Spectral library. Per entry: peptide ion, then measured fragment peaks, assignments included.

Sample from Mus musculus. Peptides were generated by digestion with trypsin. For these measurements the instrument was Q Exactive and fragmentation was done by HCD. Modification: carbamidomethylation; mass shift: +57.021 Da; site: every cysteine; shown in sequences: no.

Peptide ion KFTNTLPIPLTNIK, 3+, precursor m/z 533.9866
120.081 = 100 = Imm-F, 129.102 = 40 = y1-H2O, 130.086 = 13 = y1-NH3, 133.044 = 6, 136.076 = 15
147.112 = 25 = y1, 159.092 = 9, 169.134 = 9, 171.149 = 43, 173.129 = 10
175.118 = 29, 183.149 = 62 = int(LP-CO), 197.130 = 9, 199.145 = 8, 201.123 = 7
202.083 = 15, 207.114 = 11, 211.144 = 26 = int(LP), 215.140 = 14 = int(TL), 216.097 = 23 = int(TN)
217.763 = 6, 218.105 = 13, 218.130 = 12, 233.165 = 27, 273.652 = 7
284.171 = 12, 285.119 = 8, 294.178 = 7 = int(TLP-H2O), 303.127 = 13, 312.190 = 12 = int(TLP)
343.215 = 11 = y6++, 374.238 = 7 = y3, 384.189 = 6, 398.208 = 6, 408.220 = 7
426.234 = 29 = int(NTLP), 427.394 = 8, 475.286 = 22 = y4, 511.324 = 7, 539.319 = 11 = int(PLTNI)
574.297 = 30 = b5-H2O, 575.286 = 10 = b5-NH3, 588.370 = 10 = y5, 592.307 = 38 = b5, 685.424 = 88 = y6
688.370 = 10 = b6-NH3, 705.387 = 30 = b6, 855.518 = 10, 856.514 = 12, 895.544 = 9
1192.397 = 7
Est. probability: 0.99

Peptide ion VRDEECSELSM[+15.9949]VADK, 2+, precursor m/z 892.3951
124.270 = 2, 129.102 = 31 = y1-H2O, 130.086 = 29 = y1-NH3, 136.587 = 2, 140.056 = 2
147.113 = 47 = y1, 153.066 = 4, 171.076 = 2, 183.113 = 4, 209.091 = 2
217.083 = 4 = int(SE), 226.119 = 10, 227.188 = 2, 235.074 = 4 = int(SM[+15.9949]), 239.150 = 11 = b2-NH3
244.129 = 8 = y2-H2O, 245.077 = 3 = int(DE), 245.113 = 4 = y2-NH3, 247.111 = 2 = int(M[+15.9949]V), 256.176 = 9 = b2
262.139 = 53 = y2, 286.139 = 3 = int(VAD), 297.154 = 2, 302.321 = 8, 315.164 = 3 = y3-H2O
333.177 = 50 = y3, 371.203 = 10 = b3, 384.165 = 2, 400.228 = 2, 432.247 = 22 = y4
489.199 = 3, 489.270 = 3, 494.192 = 8 = b8-H2O++, 500.245 = 11 = b4, 503.200 = 9 = b8++
515.279 = 9 = y5-CH4SO, 559.742 = 8 = b9++, 579.293 = 2, 594.084 = 2, 594.254 = 10 = b10-H2O++
602.313 = 16 = y6-CH4SO, 603.257 = 4 = b10++, 629.288 = 15 = b5, 635.768 = 3, 666.318 = 7 = y6
668.281 = 3, 671.309 = 3, 672.323 = 3, 715.406 = 2, 716.412 = 2
789.314 = 15 = b6, 842.893 = 3, 851.385 = 4, 851.895 = 9, 858.342 = 4 = b7-H2O
860.396 = 100 = parent-CH4SO++, 876.354 = 13 = b7, 931.470 = 3 = y9-CH4SO, 977.401 = 11 = a8, 987.370 = 3 = b8-H2O
1005.394 = 74 = b8, 1090.492 = 18, 1101.461 = 3 = b9-NH3, 1118.480 = 33 = b9, 1135.501 = 4
1136.482 = 2, 1177.505 = 13, 1187.502 = 21 = b10-H2O, 1205.515 = 31 = b10, 1260.542 = 14
1288.551 = 41 = b11-CH4SO, 1333.578 = 3, 1334.598 = 2, 1343.634 = 2, 1352.562 = 16 = b11
1359.618 = 23, 1387.614 = 16 = b12-CH4SO, 1423.621 = 7, 1430.656 = 13, 1458.648 = 14 = b13-CH4SO
1459.674 = 11, 1464.623 = 3 = y13-CH4SO, 1465.639 = 3 = y13-CH4SO isotope, 1495.626 = 3, 1522.643 = 3 = b13
1573.690 = 27, 1591.695 = 3, 1592.698 = 3, 1637.671 = 4 = b14
Est. probability: 0.99

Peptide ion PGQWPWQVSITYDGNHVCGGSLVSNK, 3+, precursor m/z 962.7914
120.080 = 4, 123.081 = 8, 129.102 = 30 = y1-H2O, 130.086 = 7 = y1-NH3, 136.076 = 56 = Imm-Y
147.113 = 16 = y1, 155.082 = 6 = b2, 159.091 = 15 = Imm-W, 163.092 = 3, 168.983 = 3
171.076 = 14, 172.108 = 5, 179.611 = 3, 189.087 = 13, 202.527 = 4
217.082 = 29, 244.128 = 4 = y2-NH3, 244.165 = 6, 245.187 = 4, 251.102 = 8 = int(YD-CO)
255.145 = 16 = a3, 256.144 = 16, 261.127 = 4, 261.156 = 14 = y2, 277.152 = 3
279.097 = 14 = int(YD), 283.140 = 100 = b3, 287.149 = 4 = int(QW-CO), 301.165 = 5, 301.202 = 3
302.304 = 7, 315.145 = 6 = int(QW), 348.189 = 32 = y3, 373.171 = 4, 380.147 = 4 = int(TYD)
382.245 = 6, 390.197 = 18, 393.141 = 13, 398.695 = 3, 405.139 = 4
412.198 = 56 = int(QWP), 424.195 = 7, 425.229 = 6, 441.225 = 27 = a4, 447.256 = 6 = y4
469.221 = 28 = b4, 477.156 = 4, 503.276 = 12, 511.267 = 14 = int(PWQV), 537.270 = 4
574.262 = 4, 580.280 = 4, 592.185 = 7, 598.289 = 5, 609.211 = 4
616.370 = 6, 652.282 = 4, 713.403 = 13, 779.429 = 7, 812.419 = 3
854.369 = 4, 860.470 = 4, 892.513 = 7, 911.923 = 4, 921.442 = 20 = y9
954.452 = 5 = y18++, 974.509 = 5, 975.538 = 4, 976.525 = 4, 1020.506 = 13 = y10
1039.545 = 6, 1088.639 = 4, 1089.538 = 5, 1091.554 = 5, 1157.575 = 5 = y11
1209.580 = 5 = y22++, 1210.067 = 5, 1328.632 = 7 = y13, 1443.657 = 7 = y14, 1707.788 = 8 = y16
1908.898 = 7, 1909.878 = 5
Est. probability: 0.99

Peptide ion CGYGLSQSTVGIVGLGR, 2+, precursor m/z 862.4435
120.081 = 43, 127.050 = 7, 129.103 = 26, 130.086 = 9, 133.043 = 18 = a1
136.076 = 55 = Imm-Y, 143.118 = 8 = int(GL-CO), 147.112 = 25, 155.082 = 16, 158.092 = 5 = y1-NH3
159.092 = 21, 169.135 = 6, 171.112 = 5 = int(GL), 172.108 = 4, 173.128 = 15 = int(LS-CO)
175.119 = 50 = y1, 183.113 = 5 = int(LS-H2O), 183.150 = 16, 185.129 = 4, 185.165 = 5 = int(IV-CO)
187.144 = 26, 199.109 = 5, 201.123 = 17 = int(LS), 211.145 = 21, 212.104 = 29
213.159 = 5 = int(IV), 215.139 = 22, 216.098 = 5 = int(SQ), 218.059 = 33 = b2, 219.112 = 12
226.118 = 5, 227.103 = 7, 229.120 = 5, 232.141 = 16 = y2, 233.164 = 4
240.135 = 6, 261.159 = 7, 272.173 = 5, 278.115 = 6 = int(GYG), 283.142 = 13
284.123 = 6, 294.182 = 5, 295.110 = 5, 302.312 = 18, 303.178 = 6
312.154 = 5, 318.181 = 22, 327.130 = 18, 335.116 = 5, 339.202 = 5
353.126 = 8 = a3, 363.205 = 5, 381.122 = 30 = b3, 391.194 = 5, 402.246 = 23 = y4
403.198 = 4, 415.148 = 5, 421.120 = 5, 421.188 = 6, 432.171 = 47
438.145 = 17 = b4, 458.299 = 6, 501.314 = 21 = y5, 506.204 = 7, 523.234 = 13
527.317 = 5, 586.252 = 4, 614.398 = 5 = y6, 628.340 = 14, 671.422 = 39 = y7
675.404 = 8, 770.490 = 17 = y8, 788.487 = 5, 795.399 = 7, 816.385 = 5
848.375 = 5, 853.426 = 6, 871.537 = 22 = y9, 895.426 = 5, 947.474 = 5
958.568 = 50 = y10, 979.485 = 13, 980.471 = 17, 990.567 = 5, 1035.497 = 4
1053.552 = 5, 1069.594 = 8 = y11-NH3, 1083.625 = 6, 1086.635 = 29 = y11, 1120.526 = 5
1121.581 = 4, 1140.655 = 7, 1173.658 = 100 = y12, 1200.538 = 5, 1201.555 = 6
1204.699 = 13, 1286.743 = 21 = y13, 1302.687 = 5, 1325.724 = 5, 1343.766 = 39 = y14
Est. probability: 0.99

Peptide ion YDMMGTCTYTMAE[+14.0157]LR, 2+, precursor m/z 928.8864
120.081 = 21, 129.103 = 32, 130.087 = 5, 136.076 = 44 = Imm-Y, 143.118 = 5
156.076 = 18, 157.097 = 8, 158.093 = 10 = y1-NH3, 169.133 = 5, 171.113 = 12
175.119 = 85 = y1, 185.092 = 4, 185.165 = 5, 186.124 = 9, 187.090 = 9
197.129 = 5, 213.160 = 9, 214.119 = 12, 228.134 = 35, 233.093 = 13
235.095 = 6, 235.119 = 20, 240.098 = 8, 242.114 = 11, 242.150 = 5
243.134 = 4, 247.075 = 5, 249.124 = 5, 251.102 = 25 = a2, 253.130 = 22
257.124 = 8, 271.176 = 4 = y2-NH3, 274.186 = 17, 277.119 = 4, 279.097 = 91 = b2
288.203 = 12 = y2, 289.134 = 5, 299.172 = 7, 299.208 = 24, 302.329 = 4
310.212 = 4, 312.155 = 23, 322.187 = 11, 327.203 = 10, 342.177 = 4
346.144 = 4 = int(MAE[+14.0157]), 355.126 = 8, 383.230 = 10, 392.128 = 4 = b3-H2O, 405.227 = 57
410.138 = 23 = b3, 410.244 = 4, 411.225 = 20, 431.261 = 9 = y3, 459.245 = 11
502.300 = 15 = y4, 503.230 = 4, 542.267 = 4, 612.322 = 4, 629.356 = 25
633.338 = 20 = y5, 699.348 = 29, 716.372 = 19 = y6-H2O, 729.385 = 9, 734.389 = 32 = y6
758.394 = 15, 801.455 = 4, 812.424 = 4, 829.436 = 32, 830.436 = 33
890.478 = 11, 897.453 = 34 = y7, 942.514 = 34, 943.518 = 46, 964.525 = 11
998.496 = 38 = y8, 1055.595 = 9, 1056.606 = 19, 1077.605 = 8, 1078.609 = 9
1156.654 = 12, 1157.657 = 31, 1158.505 = 54, 1159.525 = 19, 1178.652 = 10
1254.641 = 5, 1259.574 = 26 = y10, 1271.683 = 13, 1272.677 = 35, 1298.584 = 16 = y11-H2O
1316.601 = 100 = y11, 1318.619 = 10, 1382.719 = 8, 1383.700 = 15, 1384.721 = 9
1399.742 = 11, 1400.729 = 23, 1447.633 = 23 = y12, 1511.776 = 12, 1528.788 = 17
Est. probability: 0.90

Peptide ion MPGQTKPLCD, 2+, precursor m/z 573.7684
120.081 = 10, 127.087 = 9, 129.103 = 98, 130.086 = 20, 133.043 = 27 = Imm-C(cam)
134.044 = 6 = y1, 136.076 = 100, 143.081 = 7, 147.113 = 35, 155.082 = 29
157.133 = 45, 158.092 = 11, 159.076 = 7, 169.061 = 7, 172.108 = 9
175.119 = 64, 181.097 = 24, 183.113 = 8, 183.149 = 22, 185.129 = 18
185.166 = 6, 186.088 = 21, 197.130 = 6, 201.106 = 18 = a2, 201.124 = 24
211.144 = 20, 212.102 = 7, 212.139 = 7, 213.160 = 6, 215.139 = 10
223.109 = 7, 227.175 = 9, 229.119 = 27, 230.150 = 28, 231.113 = 6
232.027 = 8, 233.091 = 12, 234.145 = 10, 246.182 = 6, 251.102 = 10
255.146 = 9, 257.124 = 10, 258.108 = 10, 258.144 = 9, 269.124 = 6 = int(GQT-H2O)
276.066 = 20 = y2-H2O, 277.049 = 11, 277.634 = 8, 279.099 = 7, 283.140 = 56 = int(PGQ)
286.122 = 7 = b3, 287.134 = 8 = int(GQT), 290.078 = 8, 294.075 = 90 = y2, 299.172 = 7
300.157 = 22, 302.302 = 8, 339.173 = 6, 342.176 = 8, 347.225 = 8
365.185 = 10, 366.176 = 7, 371.176 = 21 = int(PLC), 374.215 = 8, 384.188 = 17 = int(PGQT)
385.111 = 61, 397.219 = 10, 404.192 = 6, 407.159 = 8 = y3, 413.106 = 29
426.233 = 7, 427.729 = 6, 446.236 = 8, 458.310 = 7, 504.211 = 88 = y4
508.246 = 27 = y9++, 512.283 = 32 = int(PGQTK), 513.276 = 10, 593.297 = 18, 632.304 = 25 = y5
643.390 = 59, 646.315 = 24, 691.317 = 8, 722.416 = 10, 733.355 = 23 = y6
773.372 = 9, 775.385 = 7, 777.354 = 8, 787.364 = 6, 805.390 = 23
832.398 = 20, 844.386 = 7 = y7-NH3, 848.399 = 8, 869.370 = 6, 901.415 = 7 = y8-NH3
918.433 = 66 = y8, 920.407 = 22, 921.388 = 6, 963.414 = 25, 1015.487 = 26 = y9
Est. probability: 0.99